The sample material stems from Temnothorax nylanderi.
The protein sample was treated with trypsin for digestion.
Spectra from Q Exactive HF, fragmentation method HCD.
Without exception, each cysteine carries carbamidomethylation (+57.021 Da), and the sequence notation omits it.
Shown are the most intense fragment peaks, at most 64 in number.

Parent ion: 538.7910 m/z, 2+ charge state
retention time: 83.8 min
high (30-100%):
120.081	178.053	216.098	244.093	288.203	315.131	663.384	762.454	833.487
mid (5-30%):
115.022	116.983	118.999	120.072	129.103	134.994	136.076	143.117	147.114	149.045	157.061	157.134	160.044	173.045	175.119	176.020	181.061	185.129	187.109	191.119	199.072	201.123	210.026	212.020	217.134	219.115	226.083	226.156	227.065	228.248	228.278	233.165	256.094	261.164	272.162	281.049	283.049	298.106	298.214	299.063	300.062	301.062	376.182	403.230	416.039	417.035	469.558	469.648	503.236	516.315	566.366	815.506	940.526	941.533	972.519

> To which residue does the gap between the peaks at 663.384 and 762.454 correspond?
Here the gap is 99.070, a match for valine (V) with its residue mass of 99.068.

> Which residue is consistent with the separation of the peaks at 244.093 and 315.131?
It works out to 71.038, which fits alanine (A) (residue mass 71.037).

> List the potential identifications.
NEAVFLDLR (secure)

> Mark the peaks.
120.081 (F immonium), 175.119 (y1), 216.098 (a2), 226.083 (b2-H2O), 227.065 (b2-NH3), 244.093 (b2), 288.203 (y2), 298.106 (b3-NH3), 315.131 (b3), 403.230 (y3), 516.315 (y4), 663.384 (y5), 762.454 (y6), 833.487 (y7)

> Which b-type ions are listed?
b2 and b3.

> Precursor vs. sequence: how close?
The calculated m/z equals 538.7904; accordingly, the error equals +1.1 ppm.

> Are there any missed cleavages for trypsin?
The peptide contains none.

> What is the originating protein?
TEP1-F (DBV15_09937, A0A4S2KTX3, Temnothorax longispinosus), residues 957 to 965.